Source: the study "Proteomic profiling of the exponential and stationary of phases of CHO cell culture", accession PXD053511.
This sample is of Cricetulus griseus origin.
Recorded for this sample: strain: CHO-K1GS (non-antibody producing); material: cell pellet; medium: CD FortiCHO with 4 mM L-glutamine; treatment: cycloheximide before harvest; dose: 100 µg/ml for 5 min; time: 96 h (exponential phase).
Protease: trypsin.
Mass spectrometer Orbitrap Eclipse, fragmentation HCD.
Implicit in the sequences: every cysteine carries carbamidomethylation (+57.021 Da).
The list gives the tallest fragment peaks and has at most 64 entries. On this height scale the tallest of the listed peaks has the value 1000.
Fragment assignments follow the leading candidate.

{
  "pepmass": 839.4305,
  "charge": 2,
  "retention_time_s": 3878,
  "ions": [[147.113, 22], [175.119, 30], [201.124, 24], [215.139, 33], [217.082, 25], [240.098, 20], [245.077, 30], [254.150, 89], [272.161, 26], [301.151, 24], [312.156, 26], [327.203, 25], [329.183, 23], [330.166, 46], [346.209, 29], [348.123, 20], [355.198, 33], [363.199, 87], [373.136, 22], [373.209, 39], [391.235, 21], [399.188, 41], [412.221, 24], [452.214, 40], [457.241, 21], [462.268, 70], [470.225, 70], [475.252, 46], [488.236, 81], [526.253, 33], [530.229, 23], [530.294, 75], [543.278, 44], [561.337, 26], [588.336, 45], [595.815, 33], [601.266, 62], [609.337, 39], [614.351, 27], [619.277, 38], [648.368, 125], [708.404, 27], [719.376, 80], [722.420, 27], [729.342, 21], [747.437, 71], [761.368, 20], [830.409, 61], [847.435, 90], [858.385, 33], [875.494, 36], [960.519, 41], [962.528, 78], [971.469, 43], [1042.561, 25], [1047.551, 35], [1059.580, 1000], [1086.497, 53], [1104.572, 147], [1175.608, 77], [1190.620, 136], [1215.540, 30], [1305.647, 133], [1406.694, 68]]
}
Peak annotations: 175.119 -> y1 | 363.199 -> y3 | 462.268 -> y4 | 561.337 -> y5 | 648.368 -> y6 | 747.437 -> y7 | 875.494 -> y8 | 962.528 -> y9 | 1059.580 -> y10 | 530.294 -> y10++ | 1190.620 -> y11 | 595.815 -> y11++ | 1305.647 -> y12 | 1406.694 -> y13 | 272.161 -> b3 | 373.209 -> b4 | 488.236 -> b5 | 619.277 -> b6 | 1042.561 -> y10-NH3 | 254.150 -> b3-H2O | 355.198 -> b4-H2O | 470.225 -> b5-H2O | 601.266 -> b6-H2O | 201.124 -> int(SL) | 215.139 -> int(LT) | 217.082 -> int(TD) | 312.156 -> int(LTD-H2O) | 330.166 -> int(LTD) | 348.123 -> int(TDM) | 412.221 -> int(PSQV)
Top candidate: ASLTDMPSQVSVVSTR
How sure: very strong
PTMs: none; Molecular formula: C69H120N20O26S; Theoretical neutral mass: 1676.8403 Da; Error: +3.6 ppm; Backbone bonds with an ion: 12 of 15; Order taken from the database: A1-L3, S14-T15
Likely interfering peptide: VKDQEEELDEQAGSIQMLEQAK [z=3] - 147.113 -> y1 | 346.209 -> y3 | 475.252 -> y4 | 588.336 -> y5 | 719.376 -> y6 | 729.342 -> b6 | 847.435 -> y7 | 858.385 -> b7 | 960.519 -> y8 | 971.469 -> b8 | 1047.551 -> y9 | 1086.497 -> b9 | 1104.572 -> y10 | 1175.608 -> y11 | 1215.540 -> b10